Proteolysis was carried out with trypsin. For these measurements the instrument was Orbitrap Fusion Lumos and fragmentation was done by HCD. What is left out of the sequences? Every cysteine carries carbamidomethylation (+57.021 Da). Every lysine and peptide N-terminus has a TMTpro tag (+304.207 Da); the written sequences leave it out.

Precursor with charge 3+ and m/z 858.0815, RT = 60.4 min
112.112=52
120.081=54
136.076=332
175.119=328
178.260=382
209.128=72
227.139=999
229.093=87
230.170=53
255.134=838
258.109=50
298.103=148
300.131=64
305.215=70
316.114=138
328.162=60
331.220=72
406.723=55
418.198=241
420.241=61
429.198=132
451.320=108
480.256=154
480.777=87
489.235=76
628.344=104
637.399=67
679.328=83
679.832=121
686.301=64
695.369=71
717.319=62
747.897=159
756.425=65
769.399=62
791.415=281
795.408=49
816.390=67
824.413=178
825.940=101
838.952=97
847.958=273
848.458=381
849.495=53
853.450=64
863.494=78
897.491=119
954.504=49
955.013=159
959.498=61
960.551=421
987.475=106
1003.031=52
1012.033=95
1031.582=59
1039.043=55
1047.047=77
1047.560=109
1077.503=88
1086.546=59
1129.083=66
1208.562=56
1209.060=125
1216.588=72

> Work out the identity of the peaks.
175.119 is y1 | 331.220 is y2 | 406.723 is y7^2 | 959.498 is y8 | 480.256 is y8^2 | 679.328 is y12^2 | 420.241 is b1 | 695.369 is b3 | 824.413 is b4 | 987.475 is b5 | 1086.546 is b6 | 795.408 is y7-17 | 120.081 is immonium F | 136.076 is immonium Y | 305.215 is whole tag | 679.832 is y12^2 isotope

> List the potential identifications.
DFQEYVEPGEDFPASPQ[Deamidated]RR
Posterior probability: 95%
Other candidates: nothing close

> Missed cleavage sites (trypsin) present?
1 missed, following R18.

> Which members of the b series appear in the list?
b1, b3, b4, b5 and b6.

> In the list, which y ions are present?
y1, y2, y7, y8 and y12.